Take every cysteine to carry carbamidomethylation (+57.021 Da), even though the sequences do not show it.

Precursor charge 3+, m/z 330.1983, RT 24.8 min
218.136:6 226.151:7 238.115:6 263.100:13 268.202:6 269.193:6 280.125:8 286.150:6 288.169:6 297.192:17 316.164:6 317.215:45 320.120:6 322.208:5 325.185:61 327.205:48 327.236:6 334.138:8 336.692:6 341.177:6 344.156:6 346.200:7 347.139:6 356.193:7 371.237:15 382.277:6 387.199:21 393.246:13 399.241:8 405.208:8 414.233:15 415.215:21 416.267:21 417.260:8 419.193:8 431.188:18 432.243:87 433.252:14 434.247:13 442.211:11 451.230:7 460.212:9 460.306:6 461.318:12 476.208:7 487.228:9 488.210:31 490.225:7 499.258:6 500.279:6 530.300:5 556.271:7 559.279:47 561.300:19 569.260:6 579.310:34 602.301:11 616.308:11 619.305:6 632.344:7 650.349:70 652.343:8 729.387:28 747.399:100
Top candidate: LKPAFDGLK
Probability: 0.99
Next best: none close
Chemical formula: C47H77N11O12; Precursor mass error: -2.3 ppm; Explained intensity: 53%; Bonds covered: 6 of 8; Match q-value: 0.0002; From protein: Tapemeasure protein (22, Q9B099); Taxon: Mycobacterium phage
Ions assigned: 263.100: int(FD); 297.192: int(KPA); 316.164: int(PAF); 317.215: y3; 320.120: int(FDG); 322.208: b3-NH3; 334.138: int(AFD); 336.692: b6^2; 356.193: b7-H2O^2; 393.246: b4-NH3; 414.233: y4-H2O; 415.215: y4-NH3; 431.188: int(PAFD); 432.243: y4; 488.210: int(PAFDG); 561.300: y5-H2O; 579.310: y5; 632.344: y6-H2O; 650.349: y6; 729.387: b7; 747.399: y7

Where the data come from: The sample is from Mycobacterium phage Bxb1. Sample conditions: material: purified phage particles; extract: SDS lysate, S-trap tryptic digest. Enzymatic digestion was performed using trypsin. Acquisition was done on timsTOF Pro 2.